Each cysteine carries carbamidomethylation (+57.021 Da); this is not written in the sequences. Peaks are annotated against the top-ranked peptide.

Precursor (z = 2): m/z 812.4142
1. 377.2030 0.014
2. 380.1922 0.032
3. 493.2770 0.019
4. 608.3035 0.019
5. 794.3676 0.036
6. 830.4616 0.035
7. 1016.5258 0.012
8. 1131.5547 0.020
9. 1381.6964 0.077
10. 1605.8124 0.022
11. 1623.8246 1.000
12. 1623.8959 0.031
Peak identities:
ion	m/z
y3	377.2030
b3	380.1922
b4	493.2770
b5	608.3035
b7	794.3676
y7	830.4616
y9	1016.5258
y10	1131.5547
y12	1381.6964
prec	1623.8246
Leading candidate: IEHLDADPEKVTEK [highly likely, 90%]
Mods: none | Chemical formula: C70H114N18O26 | Calculated monoisotopic mass: 1622.8152 Da | Precursor error: -0.8 ppm | Bonds covered: 6 of 13 | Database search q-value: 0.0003 | Taxon: Caulobacter vibrioides | Cleavage: one end was not made by the enzyme | Order not shown by the fragments: I1-E2, A6-D7, P8-V11, T12-K14

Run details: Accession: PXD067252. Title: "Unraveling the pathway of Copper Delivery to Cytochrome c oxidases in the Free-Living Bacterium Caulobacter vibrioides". Organism: Caulobacter vibrioides NA1000. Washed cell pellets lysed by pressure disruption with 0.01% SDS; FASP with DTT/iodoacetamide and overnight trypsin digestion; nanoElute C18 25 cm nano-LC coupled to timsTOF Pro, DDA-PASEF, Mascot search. Conditions of this sample: strain: NA1000; material: whole cells. Protease for the digest: trypsin. Measurements were performed with timsTOF Pro as the instrument.